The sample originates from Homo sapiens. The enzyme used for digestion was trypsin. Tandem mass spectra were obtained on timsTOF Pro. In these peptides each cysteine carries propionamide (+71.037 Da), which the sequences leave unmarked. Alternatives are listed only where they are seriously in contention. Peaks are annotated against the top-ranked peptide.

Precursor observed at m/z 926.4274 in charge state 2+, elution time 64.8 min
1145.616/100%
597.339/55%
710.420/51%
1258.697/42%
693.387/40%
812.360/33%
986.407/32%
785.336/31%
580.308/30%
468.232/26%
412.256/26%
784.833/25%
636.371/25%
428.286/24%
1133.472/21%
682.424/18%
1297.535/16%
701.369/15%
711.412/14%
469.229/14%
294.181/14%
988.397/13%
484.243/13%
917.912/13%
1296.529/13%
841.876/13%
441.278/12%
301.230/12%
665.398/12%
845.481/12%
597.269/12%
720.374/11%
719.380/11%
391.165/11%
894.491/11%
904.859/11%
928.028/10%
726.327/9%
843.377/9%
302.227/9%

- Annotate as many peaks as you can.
  y2+ 294.181 | b4+ 412.256 | y3+ 468.232 | y4+ 597.269 | b7-H2O+ 701.369 | b7+ 719.380 | y12++ 784.833 | y12++ 13C 785.336 | y6+ 812.360 | precursor-NH3++ 917.912 | y7+ 986.407 | y8+ 1133.472 | y9+ 1296.529 | y9+ 13C 1297.535

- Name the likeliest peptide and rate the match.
  LGIQGSYFCSQECFK, 0.99